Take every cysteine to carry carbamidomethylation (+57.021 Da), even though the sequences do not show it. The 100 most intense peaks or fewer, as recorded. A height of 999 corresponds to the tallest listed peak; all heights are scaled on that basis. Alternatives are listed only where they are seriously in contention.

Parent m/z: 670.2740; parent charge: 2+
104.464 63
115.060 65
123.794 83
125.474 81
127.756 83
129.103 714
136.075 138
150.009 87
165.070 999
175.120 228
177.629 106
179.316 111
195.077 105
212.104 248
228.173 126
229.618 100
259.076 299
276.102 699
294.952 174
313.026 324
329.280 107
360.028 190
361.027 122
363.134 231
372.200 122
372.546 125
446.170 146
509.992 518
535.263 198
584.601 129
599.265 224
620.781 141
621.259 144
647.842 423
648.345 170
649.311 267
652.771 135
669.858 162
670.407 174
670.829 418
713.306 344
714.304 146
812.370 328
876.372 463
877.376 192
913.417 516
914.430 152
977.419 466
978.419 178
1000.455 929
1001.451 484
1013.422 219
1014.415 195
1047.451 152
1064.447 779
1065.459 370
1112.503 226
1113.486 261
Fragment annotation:
  175.120 y1
  599.265 y4
  713.306 y5
  876.372 y6
  977.419 y7
  1064.447 y8
  276.102 b2
  363.134 b3
  372.200 y3-CH4SO
  535.263 y4-CH4SO
  649.311 y5-CH4SO
  812.370 y6-CH4SO
  913.417 y7-CH4SO
  1000.455 y8-CH4SO
  212.104 b2-CH4SO
  259.076 b2-NH3
  446.170 b4-H2O
  136.075 immonium Y
  714.304 y5 iso1
  877.376 y6 iso1
  978.419 y7 iso1
  1001.451 y8-CH4SO iso1
  1065.459 y8 iso1
Peptide matches:
  M(ox)QSTYNYNM(ox)R (0.99)
Mods: oxidation on M1 and oxidation on M9 | Monoisotopic mass: 1338.5333 Da | Error: +0.1 ppm | Intensity explained: 52% | Bond coverage: 6 of 9 | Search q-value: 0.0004 | Protein match: Double-stranded RNA-binding protein Staufen homolog 1 (STAU1, O95793) | Measured neutral mass: 1338.533 Da

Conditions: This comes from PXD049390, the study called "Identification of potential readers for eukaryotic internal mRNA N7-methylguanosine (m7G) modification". Species of origin: Homo sapiens. The sample: strain: HepG2; material: cell lysate; extract: biotinylated RNA probe streptavidin pull-down; fraction: gel band 05. Proteolytic enzyme: trypsin. The experiment used Orbitrap Fusion Lumos as its mass spectrometer.